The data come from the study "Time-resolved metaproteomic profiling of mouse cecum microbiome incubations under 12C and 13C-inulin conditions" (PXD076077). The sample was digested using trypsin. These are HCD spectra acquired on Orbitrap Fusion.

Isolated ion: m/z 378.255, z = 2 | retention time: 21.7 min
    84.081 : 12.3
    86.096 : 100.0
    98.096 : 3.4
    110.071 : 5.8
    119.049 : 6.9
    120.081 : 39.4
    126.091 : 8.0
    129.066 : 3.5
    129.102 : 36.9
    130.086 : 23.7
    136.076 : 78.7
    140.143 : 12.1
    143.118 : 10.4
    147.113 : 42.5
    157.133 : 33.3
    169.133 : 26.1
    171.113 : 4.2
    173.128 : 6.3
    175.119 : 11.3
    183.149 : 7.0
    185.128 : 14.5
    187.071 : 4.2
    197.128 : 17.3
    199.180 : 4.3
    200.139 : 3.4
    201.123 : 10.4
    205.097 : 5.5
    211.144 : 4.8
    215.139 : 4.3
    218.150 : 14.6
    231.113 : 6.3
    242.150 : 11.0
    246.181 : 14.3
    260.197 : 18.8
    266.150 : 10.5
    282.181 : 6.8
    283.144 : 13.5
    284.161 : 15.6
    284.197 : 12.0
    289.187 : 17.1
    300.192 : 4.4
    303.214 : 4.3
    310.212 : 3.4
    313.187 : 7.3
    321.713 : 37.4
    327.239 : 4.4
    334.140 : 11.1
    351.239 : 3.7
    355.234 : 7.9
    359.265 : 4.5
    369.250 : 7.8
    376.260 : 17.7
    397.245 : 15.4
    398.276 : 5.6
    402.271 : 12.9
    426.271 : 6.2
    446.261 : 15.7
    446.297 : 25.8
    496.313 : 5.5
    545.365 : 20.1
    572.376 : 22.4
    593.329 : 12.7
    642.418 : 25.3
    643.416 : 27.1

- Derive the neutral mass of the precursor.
  The calculation (m/z − 1.00728) × 2 returns 754.495 Da.

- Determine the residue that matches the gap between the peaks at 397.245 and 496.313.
  Subtraction gives 99.068, which matches the residue mass of valine (V) (99.068).

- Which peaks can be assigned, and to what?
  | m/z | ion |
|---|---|
| 86.096 | imm(L/I) |
| 147.113 | y1 |
| 321.713 | y6++ |
| 129.102 | y1-H2O |
| 446.297 | y4 |
| 642.418 | y6 |
| 130.086 | y1-NH3 |
| 545.365 | y5 |
| 260.197 | y2 |
| 284.161 | int PVS |
| 397.245 | b4 |
| 84.081 | imm(K-NH3) |
| 266.150 | int PVS-H2O |
| 369.250 | parent-H2O++ |
| 183.149 | a2 |
| 282.181 | int SVL-H2O |
| 496.313 | b5 |
| 211.144 | b2 |
| 359.265 | y3 |
| 300.192 | int SVL |
| 215.139 | y4-NH3++ |
| 310.212 | b3 |

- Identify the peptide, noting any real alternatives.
  * LPVSVLK, 99%